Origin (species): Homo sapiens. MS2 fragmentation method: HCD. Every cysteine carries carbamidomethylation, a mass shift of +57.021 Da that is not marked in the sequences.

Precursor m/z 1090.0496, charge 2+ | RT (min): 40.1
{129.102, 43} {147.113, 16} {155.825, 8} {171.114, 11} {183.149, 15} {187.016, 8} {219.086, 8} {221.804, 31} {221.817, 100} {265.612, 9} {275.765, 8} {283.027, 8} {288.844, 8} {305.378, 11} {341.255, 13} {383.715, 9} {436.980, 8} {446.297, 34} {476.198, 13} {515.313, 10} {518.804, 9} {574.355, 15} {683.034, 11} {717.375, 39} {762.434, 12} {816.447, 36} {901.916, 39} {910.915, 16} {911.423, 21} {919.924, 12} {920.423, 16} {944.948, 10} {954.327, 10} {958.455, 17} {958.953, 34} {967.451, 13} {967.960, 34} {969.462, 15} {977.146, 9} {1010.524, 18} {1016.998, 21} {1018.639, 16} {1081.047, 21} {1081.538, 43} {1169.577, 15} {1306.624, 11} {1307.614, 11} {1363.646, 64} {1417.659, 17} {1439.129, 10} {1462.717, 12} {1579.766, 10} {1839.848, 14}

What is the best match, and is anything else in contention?
KIVSSSDVGHDEYSTQSLVK
Confidence in the match: confident, 99%
Also possible: none

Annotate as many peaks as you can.
129.10 y1-H2O, 147.11 y1, 341.26 b3, 446.30 y4, 515.31 b5, 574.36 y5, 717.38 b7, 762.43 y7, 816.45 b8, 901.92 b17-H2O 2+, 910.92 b17 2+, 911.42 b17 2+ 13C, 919.92 y17 2+, 920.42 y17 2+ 13C, 958.46 b18-H2O 2+, 958.95 b18-NH3 2+, 967.45 b18 2+, 969.46 y18 2+, 1010.52 b10, 1017.00 b19 2+, 1081.05 precursor-H2O 2+, 1081.54 precursor-NH3 2+, 1169.58 y10, 1306.62 y11, 1363.65 y12, 1417.66 b13, 1462.72 y13

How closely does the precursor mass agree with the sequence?
Theory gives m/z 1090.0475; the error is then +1.9 ppm.

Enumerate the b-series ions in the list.
b3, b5, b7, b8, b10, b13, b17, b18 and b19.

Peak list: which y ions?
y1, y4, y5, y7, y10, y11, y12, y13, y17 and y18.

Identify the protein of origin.
Spectrin beta chain, non-erythrocytic 1 (SPTBN1, Q01082), residues 765 to 784.